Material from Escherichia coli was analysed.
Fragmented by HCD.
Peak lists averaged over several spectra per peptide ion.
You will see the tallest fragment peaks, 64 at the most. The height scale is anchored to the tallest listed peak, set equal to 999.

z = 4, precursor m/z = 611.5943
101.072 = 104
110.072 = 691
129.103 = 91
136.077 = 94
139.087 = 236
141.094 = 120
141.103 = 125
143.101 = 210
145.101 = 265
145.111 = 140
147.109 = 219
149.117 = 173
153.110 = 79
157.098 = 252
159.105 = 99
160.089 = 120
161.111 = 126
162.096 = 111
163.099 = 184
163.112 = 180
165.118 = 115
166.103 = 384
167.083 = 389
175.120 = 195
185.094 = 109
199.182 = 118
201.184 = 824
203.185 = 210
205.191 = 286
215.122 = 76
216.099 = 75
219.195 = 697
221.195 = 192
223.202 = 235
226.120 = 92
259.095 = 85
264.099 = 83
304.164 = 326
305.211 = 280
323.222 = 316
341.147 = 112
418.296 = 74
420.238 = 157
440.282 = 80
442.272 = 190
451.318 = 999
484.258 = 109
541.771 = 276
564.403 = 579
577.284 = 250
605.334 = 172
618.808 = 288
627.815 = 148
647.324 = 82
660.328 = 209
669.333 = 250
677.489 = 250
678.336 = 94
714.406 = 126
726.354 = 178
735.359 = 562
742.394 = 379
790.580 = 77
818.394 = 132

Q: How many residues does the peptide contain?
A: The peptide has 16 residues.

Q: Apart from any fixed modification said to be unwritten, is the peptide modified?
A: Yes. Modification list: an iTRAQ 8-plex tag on the N-terminus and an iTRAQ 8-plex tag on K16.

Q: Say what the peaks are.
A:
m/z 101.072: imm Q
m/z 110.072: imm H
m/z 136.077: imm Y
m/z 157.098: internal PS-28
m/z 167.083: internal PS-18
m/z 185.094: internal PS
m/z 216.099: internal TN
m/z 226.120: internal PQ
m/z 305.211: intact tag
m/z 341.147: internal PQD
m/z 442.272: b1
m/z 451.318: y1
m/z 484.258: b5^2
m/z 541.771: b6^2
m/z 564.403: y2
m/z 577.284: b7^2
m/z 605.334: b2
m/z 618.808: b8-18^2
m/z 627.815: b8^2
m/z 669.333: b9-18^2
m/z 677.489: y3
m/z 678.336: b9^2
m/z 714.406: a3
m/z 726.354: b10-18^2
m/z 735.359: b10^2
m/z 742.394: b3
m/z 790.580: y4
m/z 818.394: b12-18^2

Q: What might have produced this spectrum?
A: (+304.21)-HYHPQDATTNPSLLLK(+304.21)
ID confidence: near certain

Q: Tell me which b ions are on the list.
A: b1, b2, b3, b5, b6, b7, b8, b9 and b10.

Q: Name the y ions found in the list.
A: y1, y2, y3 and y4.

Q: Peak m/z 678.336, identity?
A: What appears at m/z 678.336 is b9^2, namely the first 9 residues (HYHPQDATT), charge 2+.

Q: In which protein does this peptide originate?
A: Transaldolase A (talA, P0A867), residues 25 to 40.